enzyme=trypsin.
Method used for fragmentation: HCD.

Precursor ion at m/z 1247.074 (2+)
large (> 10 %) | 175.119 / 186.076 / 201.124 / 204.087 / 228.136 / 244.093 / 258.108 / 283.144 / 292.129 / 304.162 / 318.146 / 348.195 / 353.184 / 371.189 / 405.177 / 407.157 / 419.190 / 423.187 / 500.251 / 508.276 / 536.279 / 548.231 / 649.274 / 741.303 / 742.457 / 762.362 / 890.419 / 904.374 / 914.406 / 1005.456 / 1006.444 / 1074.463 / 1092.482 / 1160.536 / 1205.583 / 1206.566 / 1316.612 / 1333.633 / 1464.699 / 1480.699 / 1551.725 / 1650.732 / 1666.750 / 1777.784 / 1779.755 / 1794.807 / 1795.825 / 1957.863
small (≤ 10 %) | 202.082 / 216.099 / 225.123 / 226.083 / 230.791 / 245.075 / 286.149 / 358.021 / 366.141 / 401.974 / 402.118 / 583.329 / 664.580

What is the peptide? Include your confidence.
LSSTFYQDAFQLSDQLTEDER, 0.99

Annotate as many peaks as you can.
y1 = 175.119, b2 = 201.124, QD-CO internal = 216.099, QD internal = 244.093, ED internal = 245.075, y2-H2O = 286.149, YQ internal = 292.129, y2 = 304.162, b4-H2O = 371.189, YQD internal = 407.157, y3 = 419.190, SSTF internal = 423.187, a5 = 508.276, b5 = 536.279, y4 = 548.231, y5 = 649.274, y6 = 762.362, y7 = 890.419, y8 = 1005.456, y9-H2O = 1074.463, y9 = 1092.482, b10 = 1160.536, y10 = 1205.583, y11-NH3 = 1316.612, y11 = 1333.633, y12 = 1480.699, y13 = 1551.725, y14 = 1666.750, y15-NH3 = 1777.784, y15 = 1794.807, y15 iso1 = 1795.825, y16 = 1957.863

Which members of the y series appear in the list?
y1, y2, y3, y4, y5, y6, y7, y8, y9, y10, y11, y12, y13, y14, y15 and y16.

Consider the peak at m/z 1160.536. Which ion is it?
The identity of the m/z 1160.536 peak is b10: the first 10 residues (LSSTFYQDAF), charge 1+.

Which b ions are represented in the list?
b2, b5 and b10.